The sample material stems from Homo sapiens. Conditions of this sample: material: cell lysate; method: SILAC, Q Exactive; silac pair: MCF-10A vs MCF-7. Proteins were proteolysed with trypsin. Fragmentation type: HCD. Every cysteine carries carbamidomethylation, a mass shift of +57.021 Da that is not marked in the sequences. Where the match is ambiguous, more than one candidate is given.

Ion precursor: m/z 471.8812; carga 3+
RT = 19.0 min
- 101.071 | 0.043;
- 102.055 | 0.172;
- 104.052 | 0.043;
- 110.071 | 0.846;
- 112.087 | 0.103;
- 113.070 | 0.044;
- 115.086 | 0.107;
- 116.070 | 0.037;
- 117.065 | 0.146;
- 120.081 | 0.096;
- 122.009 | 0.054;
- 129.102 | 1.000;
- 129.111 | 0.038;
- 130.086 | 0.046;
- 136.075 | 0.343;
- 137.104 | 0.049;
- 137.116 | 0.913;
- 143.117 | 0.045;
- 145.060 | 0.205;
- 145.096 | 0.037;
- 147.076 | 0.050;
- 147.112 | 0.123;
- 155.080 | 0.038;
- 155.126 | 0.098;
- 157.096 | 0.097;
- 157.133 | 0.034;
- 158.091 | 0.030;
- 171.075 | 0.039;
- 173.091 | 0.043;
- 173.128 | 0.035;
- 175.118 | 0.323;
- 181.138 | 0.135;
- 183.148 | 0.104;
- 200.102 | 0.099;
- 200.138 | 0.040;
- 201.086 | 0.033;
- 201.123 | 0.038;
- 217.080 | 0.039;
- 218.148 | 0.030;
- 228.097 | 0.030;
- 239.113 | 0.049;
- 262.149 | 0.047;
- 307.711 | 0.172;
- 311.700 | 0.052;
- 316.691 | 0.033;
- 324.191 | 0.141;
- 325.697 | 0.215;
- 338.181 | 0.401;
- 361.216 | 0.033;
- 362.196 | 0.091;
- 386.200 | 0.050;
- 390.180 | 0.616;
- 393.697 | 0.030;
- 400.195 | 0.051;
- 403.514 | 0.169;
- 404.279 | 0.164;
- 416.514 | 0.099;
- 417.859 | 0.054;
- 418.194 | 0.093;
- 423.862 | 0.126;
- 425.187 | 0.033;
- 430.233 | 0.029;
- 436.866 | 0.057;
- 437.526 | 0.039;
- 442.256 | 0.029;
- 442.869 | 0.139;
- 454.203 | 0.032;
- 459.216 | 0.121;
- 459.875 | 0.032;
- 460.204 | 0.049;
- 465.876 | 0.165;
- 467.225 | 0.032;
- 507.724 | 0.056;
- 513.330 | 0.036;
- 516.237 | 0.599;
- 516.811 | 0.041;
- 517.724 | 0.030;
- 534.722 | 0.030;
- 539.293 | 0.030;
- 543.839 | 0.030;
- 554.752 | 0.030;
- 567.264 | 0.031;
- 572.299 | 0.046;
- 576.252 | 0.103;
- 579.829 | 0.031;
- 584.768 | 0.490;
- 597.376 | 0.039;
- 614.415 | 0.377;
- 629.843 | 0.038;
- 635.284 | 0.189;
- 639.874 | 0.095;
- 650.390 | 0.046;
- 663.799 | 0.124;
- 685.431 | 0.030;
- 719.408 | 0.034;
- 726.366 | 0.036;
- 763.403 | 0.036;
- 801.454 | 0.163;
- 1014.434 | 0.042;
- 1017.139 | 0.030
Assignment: SGTHNMYREYR [0.99]
Modifications: none
Precursor error: -2.7 ppm
Intensity explained: 45%
From protein: Large ribosomal subunit protein eL20 (RPL18A, Q02543)
Location: 88-98
Fragment assignments:
ion	m/z
imm E	102.055
imm M	104.052
imm H	110.071
imm R-NH3	112.087
a2	117.065
imm R	129.111
imm Y	136.075
b2	145.060
y1-NH3	158.091
y1	175.118
b3-H2O	228.097
y2	338.181
y8^3+	390.180
y5^2+	393.697
y9^3+	423.862
y10^3+	442.869
y6^2+	459.216
parent-H2O^3+	465.876
y3	467.225
y7-NH3^2+	507.724
y7^2+	516.237
y8-NH3^2+	576.252
y8^2+	584.768
y9^2+	635.284
y10^2+	663.799
y7-NH3	1014.434